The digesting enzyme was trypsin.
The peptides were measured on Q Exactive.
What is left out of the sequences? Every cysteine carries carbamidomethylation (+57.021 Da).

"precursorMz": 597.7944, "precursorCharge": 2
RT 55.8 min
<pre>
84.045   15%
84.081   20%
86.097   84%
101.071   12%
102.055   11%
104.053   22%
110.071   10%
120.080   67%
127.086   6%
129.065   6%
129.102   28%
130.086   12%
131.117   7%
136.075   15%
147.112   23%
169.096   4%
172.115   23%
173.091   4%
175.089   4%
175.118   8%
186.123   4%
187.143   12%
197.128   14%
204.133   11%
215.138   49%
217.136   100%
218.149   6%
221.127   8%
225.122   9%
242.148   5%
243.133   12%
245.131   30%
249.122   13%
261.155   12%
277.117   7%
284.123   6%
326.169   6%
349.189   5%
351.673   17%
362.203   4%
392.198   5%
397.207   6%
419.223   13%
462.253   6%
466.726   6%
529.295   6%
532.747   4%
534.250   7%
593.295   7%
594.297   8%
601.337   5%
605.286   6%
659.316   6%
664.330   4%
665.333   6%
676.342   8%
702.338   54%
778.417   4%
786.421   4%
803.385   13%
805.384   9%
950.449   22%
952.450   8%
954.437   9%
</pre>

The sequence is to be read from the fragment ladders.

Precursor: m/z 597.7944; charge: 2+; neutral mass: 1193.574 Da.

y-ion series, C-terminus onward, starting at 19.018 (water plus a proton):
y1 147.112: +128.094 = K
y2 204.133: +57.021 = G
y4 362.203: +158.070 = a gap that could be A + S, or G + T
y5 419.223: +57.020 = G
y6 534.250: +115.027 = D
y7 605.286: +71.036 = A
y8 702.338: +97.052 = P
y9 803.385: +101.047 = T
y10 950.449: +147.064 = F
What remains between the final y ion and the whole peptide (MH+)? 244.13 = a gap that could be F + P, or L/I + M

Reading the b ions from the N-terminus, with a proton (1.007) as the start:
b2 245.131: +244.124 = a gap that could be F + P, or L/I + M
b3 392.198: +147.067 = F

Together the steps give <244.124>FTPADG<158.070>GK, with each open stretch written as its mass.

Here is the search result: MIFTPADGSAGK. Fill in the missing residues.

244.124 Da is MI, whose residues add up to 244.125.
158.070 Da is SA, whose residues add up to 158.069.
Peptide mass: 1193.575 Da (calculated).

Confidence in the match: 99%
Annotation: 217.136 [a2]; 86.097 [imm. L/I]; 120.080 [imm. F]; 702.338 [y8]; 245.131 [b2]; 129.102 [y1-H2O]; 147.112 [y1]; 950.449 [y10]; 104.053 [imm. M]; 84.081 [imm. K-NH3]; 351.673 [y8++]; 803.385 [y9]; 249.122 [internal FT]; 419.223 [y5]; 101.071 [internal AG-CO]; 130.086 [y1-NH3]; 204.133 [y2]; 221.127 [internal FT-CO]; 534.250 [y6]; 466.726 [y10-H2O++]; 284.123 [internal PAD]; 129.065 [internal AG]; 605.286 [y7]; 392.198 [b3]; 362.203 [y4]; 169.096 [internal PA]; 186.123 [y2-H2O]